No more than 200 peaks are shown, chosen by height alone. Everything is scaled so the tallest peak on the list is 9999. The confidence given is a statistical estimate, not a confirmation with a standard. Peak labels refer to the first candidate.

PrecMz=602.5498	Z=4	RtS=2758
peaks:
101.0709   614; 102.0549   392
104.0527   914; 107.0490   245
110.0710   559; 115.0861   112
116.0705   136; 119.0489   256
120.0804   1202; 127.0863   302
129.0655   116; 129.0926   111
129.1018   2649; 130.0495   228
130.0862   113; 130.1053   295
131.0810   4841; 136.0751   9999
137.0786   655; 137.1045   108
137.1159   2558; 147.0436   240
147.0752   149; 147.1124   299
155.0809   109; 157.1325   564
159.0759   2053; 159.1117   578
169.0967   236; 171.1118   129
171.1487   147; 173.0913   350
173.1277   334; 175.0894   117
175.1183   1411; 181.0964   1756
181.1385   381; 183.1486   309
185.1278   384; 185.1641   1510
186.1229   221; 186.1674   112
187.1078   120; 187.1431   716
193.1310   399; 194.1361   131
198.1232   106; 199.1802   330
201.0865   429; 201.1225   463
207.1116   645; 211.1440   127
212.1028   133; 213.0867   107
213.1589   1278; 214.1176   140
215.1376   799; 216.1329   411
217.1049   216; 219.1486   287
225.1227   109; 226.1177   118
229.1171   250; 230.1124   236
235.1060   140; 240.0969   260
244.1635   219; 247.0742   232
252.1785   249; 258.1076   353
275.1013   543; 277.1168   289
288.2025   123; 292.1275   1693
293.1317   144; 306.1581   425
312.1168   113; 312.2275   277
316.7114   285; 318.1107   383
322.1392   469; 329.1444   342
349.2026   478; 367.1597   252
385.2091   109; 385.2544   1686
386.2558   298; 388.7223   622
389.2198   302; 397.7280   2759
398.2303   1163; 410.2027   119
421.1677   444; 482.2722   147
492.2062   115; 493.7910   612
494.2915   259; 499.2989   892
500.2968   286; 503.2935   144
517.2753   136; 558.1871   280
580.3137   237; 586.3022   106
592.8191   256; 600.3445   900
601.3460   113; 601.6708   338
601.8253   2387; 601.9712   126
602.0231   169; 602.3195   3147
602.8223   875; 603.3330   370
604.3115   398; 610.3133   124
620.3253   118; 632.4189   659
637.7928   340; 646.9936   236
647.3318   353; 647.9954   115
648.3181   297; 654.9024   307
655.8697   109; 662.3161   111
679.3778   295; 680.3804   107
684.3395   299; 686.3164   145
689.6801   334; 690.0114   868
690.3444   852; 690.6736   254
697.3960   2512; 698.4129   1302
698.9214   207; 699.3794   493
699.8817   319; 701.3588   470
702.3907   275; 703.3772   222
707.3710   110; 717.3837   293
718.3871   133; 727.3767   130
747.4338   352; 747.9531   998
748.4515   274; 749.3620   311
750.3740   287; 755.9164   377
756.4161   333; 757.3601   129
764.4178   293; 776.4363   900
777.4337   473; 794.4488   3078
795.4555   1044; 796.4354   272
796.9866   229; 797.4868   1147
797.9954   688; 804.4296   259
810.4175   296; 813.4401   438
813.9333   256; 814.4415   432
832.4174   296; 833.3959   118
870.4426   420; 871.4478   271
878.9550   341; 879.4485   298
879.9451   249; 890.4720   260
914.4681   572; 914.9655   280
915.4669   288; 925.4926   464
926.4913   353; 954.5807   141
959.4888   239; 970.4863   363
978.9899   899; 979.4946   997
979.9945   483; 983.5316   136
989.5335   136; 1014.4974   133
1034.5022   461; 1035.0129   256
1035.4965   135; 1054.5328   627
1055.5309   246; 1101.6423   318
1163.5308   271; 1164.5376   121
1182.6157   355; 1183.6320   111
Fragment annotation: 175.1183: y1 +R, 288.2025: y2 +I, 385.2544: y3 +P, 193.1310: y3^2+, 499.2989: y4 +N, 600.3445: y5 +T, 697.3960: y6 +P, 349.2026: y6^2+, 794.4488: y7 +P, 397.7280: y7^2+, 925.4926: y8 +M, 1054.5328: y9 +E, 1182.6157: y10 +K, 655.8697: y11^2+ +K, 699.3794: y12^2+ +S, 755.9164: y13^2+ +I, 813.4401: y14^2+ +D, 878.9550: y15^2+ +M, 586.3022: y15^3+, 914.4681: y16^2+ +A, 978.9899: y17^2+ +E, 159.0759: b2 +SA, 322.1392: b3 +Y, 482.2722: y4-NH3, 776.4363: y7-H2O, 388.7223: y7-H2O^2+, 804.4296: y14-H2O^2+, 870.4426: y15-NH3^2+, 970.4863: y17-NH3^2+, 1034.5022: y18-NH3^2+, 131.0810: a2, 173.0913: int EA-CO, 173.1277: int IS-CO, 183.1486: int PI-CO, 198.1232: int SK-H2O, 201.0865: int EA, 201.1225: int IS, 207.1116: int AY-CO, 211.1440: int PI, 212.1028: int NP, 216.1329: int SK, 229.1171: int DI, 230.1124: int QE-CO, 235.1060: int AY, 240.0969: int QE-H2O, 247.0742: int MD, 258.1076: int QE, 292.1275: int YQ, 318.1107: int AMD, 329.1444: int QEA, 410.2027: int PPTN, 421.1677: int YQE, 492.2062: int AYQE, 517.2753: int KKEM, 101.0709: immonium Q, 102.0549: immonium E, 104.0527: immonium M, 136.0751: immonium Y, 137.0786: immonium Y isotope, 293.1317: int YQ isotope, 386.2558: y3 isotope, 398.2303: y7^2+ isotope, 601.3460: y5 isotope, 699.8817: y12^2+ isotope, 756.4161: y13^2+ isotope, 777.4337: y7-H2O isotope, 795.4555: y7 isotope, 914.9655: y16^2+ isotope, 915.4669: y16^2+ 2nd isotope, 926.4913: y8 isotope, 979.4946: y17^2+ isotope, 979.9945: y17^2+ 2nd isotope, 1035.0129: y18-NH3^2+ isotope, 1055.5309: y9 isotope
Hits:
- SAYQEAMDISKKEMPPTNPIR with an M+1 precursor (0.90)
Chemical formula: C103H168N28O34S2
Explained intensity: 53%
Bonds covered: 19 of 20
Species: Homo sapiens
Residues whose order the peaks leave open: S1-A2

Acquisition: Sample: Homo sapiens. Protease for the digest: trypsin. Method used for fragmentation: HCD.